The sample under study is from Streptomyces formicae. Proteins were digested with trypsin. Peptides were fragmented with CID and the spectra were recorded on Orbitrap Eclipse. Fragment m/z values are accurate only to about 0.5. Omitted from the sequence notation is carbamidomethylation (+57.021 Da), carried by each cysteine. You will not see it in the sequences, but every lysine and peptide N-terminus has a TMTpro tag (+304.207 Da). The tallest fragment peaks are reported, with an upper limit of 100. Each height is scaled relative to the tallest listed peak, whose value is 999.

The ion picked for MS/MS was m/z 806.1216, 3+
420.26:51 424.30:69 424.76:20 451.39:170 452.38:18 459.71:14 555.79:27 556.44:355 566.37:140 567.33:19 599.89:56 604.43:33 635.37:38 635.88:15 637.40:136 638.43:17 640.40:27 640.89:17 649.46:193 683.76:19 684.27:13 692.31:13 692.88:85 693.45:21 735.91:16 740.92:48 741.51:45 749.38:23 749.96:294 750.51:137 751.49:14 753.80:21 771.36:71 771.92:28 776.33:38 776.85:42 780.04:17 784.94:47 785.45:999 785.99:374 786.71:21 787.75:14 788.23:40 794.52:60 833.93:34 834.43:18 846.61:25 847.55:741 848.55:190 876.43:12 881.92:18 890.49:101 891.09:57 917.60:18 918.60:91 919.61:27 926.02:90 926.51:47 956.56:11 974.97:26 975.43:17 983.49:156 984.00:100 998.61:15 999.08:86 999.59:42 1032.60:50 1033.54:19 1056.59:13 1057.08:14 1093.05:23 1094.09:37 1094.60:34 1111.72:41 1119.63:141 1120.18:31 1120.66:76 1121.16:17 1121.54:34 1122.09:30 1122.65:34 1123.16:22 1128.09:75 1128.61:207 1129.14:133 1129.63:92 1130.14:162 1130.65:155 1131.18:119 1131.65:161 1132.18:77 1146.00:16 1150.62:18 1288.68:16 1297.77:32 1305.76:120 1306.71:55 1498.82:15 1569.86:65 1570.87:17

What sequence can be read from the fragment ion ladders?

Precursor m/z = 806.1216, charge = 3+, neutral mass = 2415.343 Da.

y ladder (C-terminus first), start = water + proton (19.018):
y1 451.39: +432.37 = K(+304.21)
y2 566.37: +114.98 = D
y3 637.40: +71.03 = A
y4 750.51: +113.11 = L/I
y5 847.55: +97.04 = P
y6 918.60: +71.05 = A
y7 1032.60: +114.00 = N
y8 1119.63: +87.03 = S
y 1305.76: +186.13 = perhaps W, or A + D, or E + G, or S + V (order unknown)
The last y ion falls 1110.59 short of MH+, which corresponds to an unassigned stretch

The b ions, taken from the N-terminus, build up from a proton (1.007):
b1 420.26: +419.25 = D with the terminal +304.21
b 1111.72: +691.46 = an unassigned stretch
b 1297.77: +186.05 = perhaps W, or A + D, or E + G, or S + V (order unknown)
b 1498.82: +201.05 = perhaps N + S (order unknown)
b 1569.86: +71.04 = A

These singly charged ions give only part of the sequence: D[gap 691.46][gap 186.05]SNAPLADK. Read L as L or I.

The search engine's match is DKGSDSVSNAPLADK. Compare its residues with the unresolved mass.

691.46: K(+304.21)GSD, 691.383 by calculation
186.05: SV, 186.100 by calculation
Peptide mass: 2415.343 Da (calculated).

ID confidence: secure
Assigned peaks: 451.39 y1 | 566.37 y2 | 637.40 y3 | 750.51 y4 | 847.55 y5 | 424.30 y5^2 | 918.60 y6 | 1032.60 y7 | 1119.63 y8 | 1305.76 y10 | 999.08 y14^2 | 420.26 b1 | 1111.72 b5 | 556.44 b5^2 | 599.89 b6^2 | 1297.77 b7 | 649.46 b7^2 | 692.88 b8^2 | 1498.82 b9 | 749.96 b9^2 | 1569.86 b10 | 785.45 b10^2 | 833.93 b11^2 | 890.49 b12^2 | 926.02 b13^2 | 983.49 b14^2 | 1094.60 b5-NH3 | 640.40 b7-H2O^2 | 740.92 b9-H2O^2 | 452.38 y1+i | 567.33 y2+i | 638.43 y3+i | 751.49 y4+i | 848.55 y5+i | 919.61 y6+i | 1033.54 y7+i | 1306.71 y10+i | 1570.87 b10+i